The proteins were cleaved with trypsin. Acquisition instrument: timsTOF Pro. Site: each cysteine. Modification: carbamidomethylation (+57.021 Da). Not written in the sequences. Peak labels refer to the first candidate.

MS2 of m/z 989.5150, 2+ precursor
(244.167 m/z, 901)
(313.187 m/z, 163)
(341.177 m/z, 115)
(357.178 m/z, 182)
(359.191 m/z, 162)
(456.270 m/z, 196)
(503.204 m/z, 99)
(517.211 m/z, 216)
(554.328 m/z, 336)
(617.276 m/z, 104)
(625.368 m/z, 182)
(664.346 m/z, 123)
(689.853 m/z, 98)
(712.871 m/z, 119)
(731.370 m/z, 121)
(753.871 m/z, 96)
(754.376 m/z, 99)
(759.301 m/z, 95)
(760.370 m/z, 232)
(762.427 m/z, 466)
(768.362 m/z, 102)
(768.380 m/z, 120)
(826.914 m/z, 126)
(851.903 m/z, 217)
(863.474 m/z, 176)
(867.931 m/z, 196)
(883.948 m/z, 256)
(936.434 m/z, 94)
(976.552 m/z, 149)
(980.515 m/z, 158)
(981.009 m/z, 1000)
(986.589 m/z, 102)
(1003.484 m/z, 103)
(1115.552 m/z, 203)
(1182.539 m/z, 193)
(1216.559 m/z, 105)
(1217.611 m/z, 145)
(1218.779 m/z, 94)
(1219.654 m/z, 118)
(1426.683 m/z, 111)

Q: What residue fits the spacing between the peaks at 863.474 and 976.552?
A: Spacing 113.078 -> leucine or isoleucine (L/I), residue mass 113.084.

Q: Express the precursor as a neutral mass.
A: 1977.015 Da, calculated as (m/z − 1.00728) × 2.

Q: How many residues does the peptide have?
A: 17 residues.

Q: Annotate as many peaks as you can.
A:
* 244.17 = y2 +PK
* 359.19 = y3 +D
* 760.37 = y6 +CQI
* 1115.55 = y9 +INQ
* 625.37 = b6
* 762.43 = b7 +H
* 863.47 = b8 +T
* 976.55 = b9 +I
* 689.85 = b12++ +NQC
* 753.87 = b13++ +Q
* 867.93 = b15++ +ID
* 341.18 = y3-H2O
* 980.52 = prec-H2O++
* 981.01 = prec-NH3++
* 357.18 = int(QID)
* 517.21 = int(CQID)
* 754.38 = b13++ iso1

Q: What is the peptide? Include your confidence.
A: VLNAQVHTINQCQIDPK - secure, 99%

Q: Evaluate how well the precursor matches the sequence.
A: Taking 989.5124 as the calculated m/z, the error equals +2.7 ppm.

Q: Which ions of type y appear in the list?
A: y2, y3, y6 and y9.

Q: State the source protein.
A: RRM domain-containing protein (VCS650_LOCUS28214, A0A815A0I3, Adineta steineri), residues 198 to 214 (shared; other genes: 6).

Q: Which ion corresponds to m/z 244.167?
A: Identity of m/z 244.167: y2 - the last 2 residues (PK), charge 1+.